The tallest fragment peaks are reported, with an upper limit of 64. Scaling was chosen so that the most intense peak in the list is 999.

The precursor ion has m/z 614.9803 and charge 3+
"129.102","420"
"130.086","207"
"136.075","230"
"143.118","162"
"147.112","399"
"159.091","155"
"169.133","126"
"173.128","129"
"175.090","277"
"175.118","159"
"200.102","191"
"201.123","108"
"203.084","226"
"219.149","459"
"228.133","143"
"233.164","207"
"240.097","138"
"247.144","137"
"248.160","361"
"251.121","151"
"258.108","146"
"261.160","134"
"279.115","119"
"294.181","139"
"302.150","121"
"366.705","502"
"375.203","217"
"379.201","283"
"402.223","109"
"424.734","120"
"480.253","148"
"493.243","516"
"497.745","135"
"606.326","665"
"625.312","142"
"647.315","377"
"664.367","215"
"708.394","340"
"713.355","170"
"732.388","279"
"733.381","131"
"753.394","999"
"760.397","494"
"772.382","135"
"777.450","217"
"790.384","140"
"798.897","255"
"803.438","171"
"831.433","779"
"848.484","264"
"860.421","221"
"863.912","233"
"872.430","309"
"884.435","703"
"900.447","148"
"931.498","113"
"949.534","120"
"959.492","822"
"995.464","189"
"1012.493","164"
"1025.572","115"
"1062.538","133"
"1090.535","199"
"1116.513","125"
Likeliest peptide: VFDREIAQMFLNMTK, confident
Monoisotopic mass: 1841.9168 Da; Mass error: +1.2 ppm; Explained intensity: 67%; Bonds covered: 12 of 14; Neutral mass: 1841.919 Da; Order not fixed by the main ion series: D3-E5
Explained peaks:
"129.102","420" "y1-H2O"
"130.086","207" "y1-NH3"
"136.075","230" "?"
"143.118","162" "?"
"147.112","399" "y1"
"159.091","155" "?"
"169.133","126" "?"
"173.128","129" "?"
"175.090","277" "?"
"175.118","159" "?"
"200.102","191" "internal AQ"
"201.123","108" "?"
"203.084","226" "?"
"219.149","459" "a2"
"228.133","143" "internal LN"
"233.164","207" "internal FL-CO"
"240.097","138" "?"
"247.144","137" "b2"
"248.160","361" "y2"
"251.121","151" "internal MF-CO"
"258.108","146" "?"
"261.160","134" "internal FL"
"279.115","119" "internal MF"
"294.181","139" "?"
"302.150","121" "?"
"366.705","502" "?"
"375.203","217" "internal FLN"
"379.201","283" "y3"
"402.223","109" "?"
"424.734","120" "?"
"480.253","148" "b8^2"
"493.243","516" "y4"
"497.745","135" "y8-H2O^2"
"606.326","665" "y5"
"625.312","142" "?"
"647.315","377" "b5"
"664.367","215" "?"
"708.394","340" "?"
"713.355","170" "?"
"732.388","279" "?"
"733.381","131" "?"
"753.394","999" "y6"
"760.397","494" "b6"
"772.382","135" "?"
"777.450","217" "?"
"790.384","140" "y13-NH3^2"
"798.897","255" "y13^2"
"803.438","171" "a7"
"831.433","779" "b7"
"848.484","264" "?"
"860.421","221" "?"
"863.912","233" "y14-NH3^2"
"872.430","309" "y14^2"
"884.435","703" "y7"
"900.447","148" "?"
"931.498","113" "a8"
"949.534","120" "?"
"959.492","822" "b8"
"995.464","189" "y8-NH3"
"1012.493","164" "y8"
"1025.572","115" "?"
"1062.538","133" "a9"
"1090.535","199" "b9"
"1116.513","125" "?"

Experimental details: Organisms in this study: Homo sapiens and Mus musculus. Proteins were digested with trypsin. The mass spectrometer used for acquisition was Q Exactive.